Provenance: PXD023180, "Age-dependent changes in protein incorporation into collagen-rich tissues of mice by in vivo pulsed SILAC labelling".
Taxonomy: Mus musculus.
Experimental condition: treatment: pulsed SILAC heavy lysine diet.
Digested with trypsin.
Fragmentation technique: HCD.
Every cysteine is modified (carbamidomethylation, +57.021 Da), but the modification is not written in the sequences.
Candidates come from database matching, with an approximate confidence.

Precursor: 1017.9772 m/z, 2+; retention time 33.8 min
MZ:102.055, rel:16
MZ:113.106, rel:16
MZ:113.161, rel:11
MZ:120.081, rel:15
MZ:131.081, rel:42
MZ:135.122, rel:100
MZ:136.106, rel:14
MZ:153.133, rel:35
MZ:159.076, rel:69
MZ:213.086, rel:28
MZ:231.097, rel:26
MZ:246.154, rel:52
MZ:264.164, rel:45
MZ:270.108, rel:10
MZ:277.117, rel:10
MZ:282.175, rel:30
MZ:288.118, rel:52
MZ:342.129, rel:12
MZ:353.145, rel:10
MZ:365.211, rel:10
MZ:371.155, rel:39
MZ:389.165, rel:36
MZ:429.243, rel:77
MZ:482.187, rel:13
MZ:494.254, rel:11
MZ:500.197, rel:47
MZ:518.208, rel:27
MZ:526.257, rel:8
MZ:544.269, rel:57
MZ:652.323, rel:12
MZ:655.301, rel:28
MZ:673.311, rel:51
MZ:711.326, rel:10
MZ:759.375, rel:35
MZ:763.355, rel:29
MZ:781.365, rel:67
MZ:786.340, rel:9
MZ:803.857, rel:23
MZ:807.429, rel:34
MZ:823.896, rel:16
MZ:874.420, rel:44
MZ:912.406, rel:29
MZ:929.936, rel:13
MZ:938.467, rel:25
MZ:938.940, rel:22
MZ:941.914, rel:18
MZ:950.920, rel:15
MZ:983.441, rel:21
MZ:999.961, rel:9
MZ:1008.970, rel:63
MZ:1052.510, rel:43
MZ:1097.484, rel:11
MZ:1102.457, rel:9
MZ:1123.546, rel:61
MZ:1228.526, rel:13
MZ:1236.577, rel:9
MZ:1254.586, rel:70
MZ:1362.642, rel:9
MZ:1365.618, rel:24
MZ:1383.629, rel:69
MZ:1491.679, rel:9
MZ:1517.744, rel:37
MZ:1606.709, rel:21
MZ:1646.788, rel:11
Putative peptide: SAETEK[Label:13C(6)]EMANMK[Label:13C(6)]EDFEK[Label:13C(6)] (firm)
Molecular formula: C65[13C]18H133N21O33S2; Calculated monoisotopic mass: 2033.9420 Da; Explained intensity: 91%; Backbone bonds with an ion: 15 of 16; Protein: Myosin-4 (Myh4, Q5SX39); Residues: 846-862; Precursor neutral mass: 2033.940 Da; Residues whose order the peaks leave open: S1-A2
Peaks accounted for:
102.055,Imm-E
120.081,Imm-F
131.081,a2
135.122,y1-H2O
136.106,y1-NH3
153.133,y1
159.076,b2
213.086,int(ET-H2O)
231.097,int(ET)
264.164,y2-H2O
270.108,b3-H2O
277.117,int(FE)
282.175,y2
288.118,b3
365.211,int(TEK[Label:13C(6)])
371.155,b4-H2O
389.165,b4
429.243,y3
494.254,int(ETEK[Label:13C(6)])
500.197,b5-H2O
518.208,b5
526.257,y4-H2O
544.269,y4
652.323,b6
655.301,y5-H2O
673.311,y5
759.375,y12++
763.355,b7-H2O
781.365,b7
803.857,b14++
807.429,y6
823.896,y13++
874.420,y14++
912.406,b8
929.936,y15-H2O++
938.467,y7
938.940,y15++
941.914,b16++
983.441,b9
1008.970,p-H2O++
1052.510,y8
1097.484,b10
1123.546,y9
1228.526,b11
1236.577,y10-H2O
1254.586,y10
1362.642,b12
1365.618,y11-H2O
1383.629,y11
1491.679,b13
1517.744,y12
1606.709,b14
1646.788,y13